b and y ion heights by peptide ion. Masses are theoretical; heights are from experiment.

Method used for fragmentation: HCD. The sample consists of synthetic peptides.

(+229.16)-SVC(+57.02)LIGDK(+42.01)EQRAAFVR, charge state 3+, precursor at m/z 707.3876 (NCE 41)
175.119 999 y1
274.187 80 y2
317.202 380 b1
416.271 390 b2
421.256 70 y3
424.248 190 y7(2+)
488.770 40 y8(2+)
492.293 140 y4
563.330 280 y5
573.823 719 y9(2+)
576.301 819 b3
659.847 70 y11(2+)
689.385 589 b4
716.389 60 y12(2+)
779.416 50 b11(2+)
802.469 220 b5
814.935 60 b12(2+)
847.490 50 y7
850.454 90 b13(2+)
852.946 100 y14(2+)
859.491 40 b6
902.480 80 y15(2+)
923.988 70 b14(2+)
973.522 120 b15(2+)
974.518 280 b7

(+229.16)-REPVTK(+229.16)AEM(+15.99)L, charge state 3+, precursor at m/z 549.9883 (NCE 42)
132.102 392 y1
193.639 678 b1(2+)
258.161 999 b2(2+)
279.137 214 y2
306.687 214 b3(2+)
356.221 250 b4(2+)
386.271 428 b1
406.745 214 b5(2+)
515.314 321 b2
585.374 464 b6(2+)
612.367 713 b3
620.893 464 b7(2+)
685.414 928 b8(2+)
711.435 143 b4
812.483 214 b5
937.523 71 y6

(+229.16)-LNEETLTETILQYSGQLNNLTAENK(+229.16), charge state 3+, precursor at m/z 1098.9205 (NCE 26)
376.276 461 y1
490.319 384 y2
619.361 615 y3
690.398 768 y4
715.382 154 b4
791.446 999 y5
904.530 307 y6
929.514 461 b6
1018.573 461 y7
1030.562 230 b7
1068.578 230 y17(2+)
1132.616 845 y8
1159.604 230 b8
1245.700 384 y9
1260.652 307 b9
1373.759 461 y10
1430.780 230 y11
1486.820 307 b11
1517.812 307 y12